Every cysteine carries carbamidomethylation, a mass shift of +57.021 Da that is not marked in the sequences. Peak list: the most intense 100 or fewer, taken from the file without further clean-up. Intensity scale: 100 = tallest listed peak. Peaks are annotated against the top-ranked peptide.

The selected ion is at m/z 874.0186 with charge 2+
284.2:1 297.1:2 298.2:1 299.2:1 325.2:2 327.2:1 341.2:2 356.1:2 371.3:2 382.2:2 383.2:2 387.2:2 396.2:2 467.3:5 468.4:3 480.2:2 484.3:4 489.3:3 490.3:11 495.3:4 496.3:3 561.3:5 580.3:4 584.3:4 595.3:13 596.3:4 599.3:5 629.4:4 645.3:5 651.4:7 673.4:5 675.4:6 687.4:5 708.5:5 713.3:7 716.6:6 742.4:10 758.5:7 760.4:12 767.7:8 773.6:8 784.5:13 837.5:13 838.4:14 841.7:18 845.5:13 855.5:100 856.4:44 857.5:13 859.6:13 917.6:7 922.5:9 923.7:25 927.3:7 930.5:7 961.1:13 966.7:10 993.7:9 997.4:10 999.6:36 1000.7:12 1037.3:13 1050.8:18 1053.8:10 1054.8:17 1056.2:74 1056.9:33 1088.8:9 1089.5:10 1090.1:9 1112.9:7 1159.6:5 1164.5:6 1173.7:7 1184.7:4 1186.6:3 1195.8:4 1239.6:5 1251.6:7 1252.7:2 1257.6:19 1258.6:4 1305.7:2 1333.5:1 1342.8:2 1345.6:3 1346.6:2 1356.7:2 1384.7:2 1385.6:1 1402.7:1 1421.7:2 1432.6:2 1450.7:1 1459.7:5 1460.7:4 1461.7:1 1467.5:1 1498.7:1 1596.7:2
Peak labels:
ion	m/z
b4	383.2
y4	490.3
y5	561.3
y6	675.4
y8	859.6
y9	930.5
b11-18	1054.8
y11	1164.5
b12	1186.6
b13-18	1239.6
y12	1251.6
y12 isotope	1252.7
b13	1257.6
b13 isotope	1258.6
b16	1596.7
Putative peptide: LVLGLSFSAALNAPIEK(+4.03) - 0.99
Mods: a SILAC label on K17
Calculated monoisotopic mass: 1746.0229 Da
Cleavages seen: 9 of 16
Organism: Homo sapiens
Neutral mass: 1746.023 Da

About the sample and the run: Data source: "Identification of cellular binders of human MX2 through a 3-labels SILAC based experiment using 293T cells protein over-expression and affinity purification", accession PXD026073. This sample is of Homo sapiens origin. The sample: strain: 293T; material: cell lysate; extract: streptavidin affinity purification. The proteins underwent trypsin digestion. Acquisition instrument: LTQ Orbitrap Velos. Fragment m/z values are accurate only to about 0.5.